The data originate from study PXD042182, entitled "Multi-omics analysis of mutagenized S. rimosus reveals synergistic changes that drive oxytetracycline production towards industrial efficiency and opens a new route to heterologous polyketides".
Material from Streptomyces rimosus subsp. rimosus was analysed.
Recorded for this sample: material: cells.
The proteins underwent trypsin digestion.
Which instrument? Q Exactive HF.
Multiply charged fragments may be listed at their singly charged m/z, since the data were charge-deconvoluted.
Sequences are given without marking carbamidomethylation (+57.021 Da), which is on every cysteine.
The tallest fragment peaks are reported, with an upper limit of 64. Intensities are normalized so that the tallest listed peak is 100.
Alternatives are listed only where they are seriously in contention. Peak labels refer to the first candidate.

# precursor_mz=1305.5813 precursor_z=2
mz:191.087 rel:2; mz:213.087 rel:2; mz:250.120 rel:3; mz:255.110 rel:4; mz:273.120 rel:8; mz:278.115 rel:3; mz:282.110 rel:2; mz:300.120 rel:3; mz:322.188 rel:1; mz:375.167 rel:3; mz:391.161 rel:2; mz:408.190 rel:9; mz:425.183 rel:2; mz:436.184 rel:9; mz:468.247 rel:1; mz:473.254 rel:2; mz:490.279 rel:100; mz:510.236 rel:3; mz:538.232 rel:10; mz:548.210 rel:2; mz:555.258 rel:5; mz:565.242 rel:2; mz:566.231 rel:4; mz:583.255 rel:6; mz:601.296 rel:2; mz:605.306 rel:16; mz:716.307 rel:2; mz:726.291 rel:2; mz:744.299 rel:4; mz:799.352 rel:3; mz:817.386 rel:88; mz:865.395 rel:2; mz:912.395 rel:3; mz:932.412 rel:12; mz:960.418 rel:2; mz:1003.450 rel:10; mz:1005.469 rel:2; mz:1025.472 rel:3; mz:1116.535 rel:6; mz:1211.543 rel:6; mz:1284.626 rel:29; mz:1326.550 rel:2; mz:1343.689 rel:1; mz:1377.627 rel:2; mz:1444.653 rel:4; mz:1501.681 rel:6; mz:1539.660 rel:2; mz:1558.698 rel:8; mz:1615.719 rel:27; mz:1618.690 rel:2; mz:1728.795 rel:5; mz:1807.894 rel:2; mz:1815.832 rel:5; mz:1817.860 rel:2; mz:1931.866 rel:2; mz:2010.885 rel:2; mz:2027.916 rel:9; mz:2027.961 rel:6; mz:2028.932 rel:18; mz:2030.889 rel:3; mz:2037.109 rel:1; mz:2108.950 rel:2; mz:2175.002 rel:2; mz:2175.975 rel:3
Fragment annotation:
m/z 322.188: y2 +FR
m/z 490.279: y4 +PA
m/z 605.306: y5 +D
m/z 817.386: y7 +PD
m/z 932.412: y8 +D
m/z 1003.450: y9 +A
m/z 1116.535: y10 +L
m/z 1284.626: y12 +PA
m/z 1444.653: y13 +C
m/z 1501.681: y14 +G
m/z 1558.698: y15 +G
m/z 1615.719: y16 +G
m/z 1728.795: y17 +L
m/z 1815.832: y18 +S
m/z 2027.916: y20 +PN[+0.9840]
m/z 2175.002: y21 +F
m/z 273.120: b3 +GTN
m/z 436.184: b4 +Y
m/z 583.255: b5 +F
m/z 1326.550: b13
m/z 473.254: y4-NH3
m/z 799.352: y16-H2O^2
m/z 2010.885: y20-NH3
m/z 255.110: b3-H2O
m/z 565.242: b5-H2O
m/z 566.231: b5-NH3
m/z 408.190: a4
m/z 555.258: a5
m/z 213.087: int. PN[+0.9840]
m/z 250.120: int. NY-CO
m/z 278.115: int. NY
m/z 282.110: int. PN[+0.9840]S-H2O
m/z 300.120: int. PN[+0.9840]S
m/z 425.183: int. NYF
m/z 468.247: int. PALAD
m/z 2028.932: y20 iso1
Best match: GTNYFPN[+0.9840]SLGGGCPALADPDDPAFR - strong
Modifications: deamidation on N7
Calculated monoisotopic mass: 2609.1493 Da
Explained intensity: 84%
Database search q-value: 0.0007
Protein: Catalase (katE, A0ABY3ZCM1)
Residues: 398-422
Species: Streptomyces rimosus
Observed mass: 2609.148 Da